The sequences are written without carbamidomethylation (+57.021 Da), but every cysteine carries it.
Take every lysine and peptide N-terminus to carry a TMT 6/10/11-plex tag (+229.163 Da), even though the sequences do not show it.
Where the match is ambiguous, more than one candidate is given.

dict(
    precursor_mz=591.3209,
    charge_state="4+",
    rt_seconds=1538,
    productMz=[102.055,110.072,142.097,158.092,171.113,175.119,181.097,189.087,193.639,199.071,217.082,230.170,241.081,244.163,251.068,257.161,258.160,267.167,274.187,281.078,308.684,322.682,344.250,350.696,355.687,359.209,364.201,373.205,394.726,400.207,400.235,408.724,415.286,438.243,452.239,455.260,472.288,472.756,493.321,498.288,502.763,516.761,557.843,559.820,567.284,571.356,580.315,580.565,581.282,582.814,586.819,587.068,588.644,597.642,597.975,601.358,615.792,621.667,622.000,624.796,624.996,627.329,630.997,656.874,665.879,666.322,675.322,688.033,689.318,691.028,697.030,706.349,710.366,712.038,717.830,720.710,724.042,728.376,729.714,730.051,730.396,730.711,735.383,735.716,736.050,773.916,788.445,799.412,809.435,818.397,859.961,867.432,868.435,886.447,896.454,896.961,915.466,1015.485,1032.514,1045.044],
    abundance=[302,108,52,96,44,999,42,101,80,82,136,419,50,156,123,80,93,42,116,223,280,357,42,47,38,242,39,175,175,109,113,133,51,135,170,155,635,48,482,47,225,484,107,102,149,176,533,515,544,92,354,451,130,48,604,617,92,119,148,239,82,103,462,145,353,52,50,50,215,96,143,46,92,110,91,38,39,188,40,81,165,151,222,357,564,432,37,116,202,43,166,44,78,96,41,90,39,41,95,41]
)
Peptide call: REETASEESEGKVPTVR
Match confidence: 0.99
Modifications: only the fixed ones
Molecular formula: C93[13C]8H170N26[15N]2O36
Error: +0.1 ppm
Matched intensity: 65%
Backbone bonds with an ion: 15 of 16
Protein: TATA element modulatory factor 1 (Tmf1, A0A0G2JZ48)
Location: 172-188
Matched peaks: [(102.055, "E immonium"), (158.092, "y1-NH3"), (175.119, "y1"), (189.087, "int(SE-CO)"), (193.639, "b1^2"), (199.071, "int(SE-H2O)"), (217.082, "int(SE)"), (230.170, "tag ion"), (257.161, "y2-NH3"), (258.160, "b2^2"), (274.187, "y2"), (322.682, "b3^2"), (364.201, "b4-H2O^2"), (373.205, "b4^2"), (400.207, "b5-NH3^2"), (408.724, "b5^2"), (415.286, "int(GK)"), (452.239, "b6^2"), (455.260, "y4-NH3"), (472.288, "y4"), (493.321, "y7^2"), (498.288, "b2-NH3"), (516.761, "b7^2"), (557.843, "y8^2"), (571.356, "y5"), (581.282, "b8^2"), (586.819, "p-H2O^4"), (587.068, "p-NH3^4"), (597.975, "b12^3"), (601.358, "y9^2"), (615.792, "b9-H2O^2"), (624.796, "b9^2"), (627.329, "b3-NH3"), (630.997, "b13^3"), (656.874, "y10-H2O^2"), (665.879, "y10^2"), (689.318, "b10^2"), (697.030, "b15^3"), (717.830, "b11^2"), (728.376, "b4-NH3"), (730.051, "b16^3"), (730.396, "y11^2"), (773.916, "y12^2"), (799.412, "b5-NH3"), (809.435, "y13^2"), (859.961, "y14^2"), (886.447, "b6-NH3"), (896.454, "b12^2"), (915.466, "y15-H2O^2"), (1015.485, "b7-NH3"), (1032.514, "b7"), (1045.044, "b15^2")]

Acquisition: Species sampled: Rattus norvegicus. For digestion, trypsin was used. Instrument: Q Exactive; fragmentation: HCD.